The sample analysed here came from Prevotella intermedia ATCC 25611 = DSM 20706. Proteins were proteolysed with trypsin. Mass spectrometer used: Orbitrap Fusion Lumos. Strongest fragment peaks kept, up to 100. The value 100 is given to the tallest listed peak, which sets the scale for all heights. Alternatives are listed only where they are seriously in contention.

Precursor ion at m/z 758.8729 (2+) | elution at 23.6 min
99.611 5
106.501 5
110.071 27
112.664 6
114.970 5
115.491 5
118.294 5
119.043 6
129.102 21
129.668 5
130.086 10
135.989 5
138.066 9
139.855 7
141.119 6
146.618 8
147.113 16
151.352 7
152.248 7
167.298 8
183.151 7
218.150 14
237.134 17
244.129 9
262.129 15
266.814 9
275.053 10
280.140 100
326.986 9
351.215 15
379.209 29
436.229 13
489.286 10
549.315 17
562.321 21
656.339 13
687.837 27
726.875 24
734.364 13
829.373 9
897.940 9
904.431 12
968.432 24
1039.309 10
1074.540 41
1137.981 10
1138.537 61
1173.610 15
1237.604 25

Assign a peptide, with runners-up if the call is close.
AAHVGLSM[Oxidation]GDGTSVAK
How sure: secure, 99%

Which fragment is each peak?
* 147.11 = y1
* 218.15 = y2
* 562.32 = y6
* 734.36 = y8
* 968.43 = y10
* 1138.54 = y12
* 1237.60 = y13
* 687.84 = y14^2
* 280.14 = b3
* 379.21 = b4
* 436.23 = b5
* 549.32 = b6
* 129.10 = y1-18
* 130.09 = y1-17
* 904.43 = y10-64
* 1074.54 = y12-64
* 1173.61 = y13-64
* 262.13 = b3-18
* 351.22 = a4
* 726.88 = parent-64^2
* 237.13 = internal HV
* 110.07 = imm(H)

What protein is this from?
P-type Ca(2+) transporter (PIOMA14_I_1577, A0A0S3UKR1), residues 649 to 664; the same sequence is also encoded elsewhere (other genes: 13).

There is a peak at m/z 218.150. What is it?
The peak at m/z 218.150 is the ion y2, which here means the last 2 residues (AK), charge 1+.

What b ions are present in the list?
b3, b4, b5 and b6.